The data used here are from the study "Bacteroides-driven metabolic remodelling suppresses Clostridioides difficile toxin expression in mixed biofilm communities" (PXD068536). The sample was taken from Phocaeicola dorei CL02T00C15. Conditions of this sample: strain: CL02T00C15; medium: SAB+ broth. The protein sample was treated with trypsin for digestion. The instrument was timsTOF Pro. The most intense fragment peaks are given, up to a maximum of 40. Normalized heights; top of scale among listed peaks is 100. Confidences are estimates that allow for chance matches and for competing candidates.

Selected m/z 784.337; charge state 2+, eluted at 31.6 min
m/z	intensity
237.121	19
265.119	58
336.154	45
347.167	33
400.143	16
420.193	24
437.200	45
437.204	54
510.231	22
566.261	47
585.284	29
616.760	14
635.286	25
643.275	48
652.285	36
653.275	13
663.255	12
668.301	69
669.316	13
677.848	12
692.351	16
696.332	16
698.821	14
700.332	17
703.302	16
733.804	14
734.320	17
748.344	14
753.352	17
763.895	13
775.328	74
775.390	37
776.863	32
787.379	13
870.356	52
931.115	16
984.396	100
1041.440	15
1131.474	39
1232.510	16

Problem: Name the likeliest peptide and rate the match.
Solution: TYATFNSDGTYN[Deamidated]GR
Probability: 0.95
Alternatives: n/a

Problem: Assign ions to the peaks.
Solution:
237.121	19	a2
265.119	58	b2
336.154	45	b3
347.167	33	y3
400.143	16	unassigned
420.193	24	unassigned
437.200	45	unassigned
437.204	54	b4
510.231	22	y4
566.261	47	b5-H2O
585.284	29	unassigned
616.760	14	y11++
635.286	25	unassigned
643.275	48	y12-H2O++
652.285	36	y12++
653.275	13	unassigned
663.255	12	unassigned
668.301	69	y6
669.316	13	unassigned
677.848	12	unassigned
692.351	16	unassigned
696.332	16	unassigned
698.821	14	unassigned
700.332	17	unassigned
703.302	16	unassigned
733.804	14	y13++
734.320	17	unassigned
748.344	14	unassigned
753.352	17	unassigned
763.895	13	unassigned
775.328	74	p-H2O++
775.390	37	unassigned
776.863	32	unassigned
787.379	13	unassigned
870.356	52	y8
931.115	16	unassigned
984.396	100	y9
1041.440	15	unassigned
1131.474	39	y10
1232.510	16	y11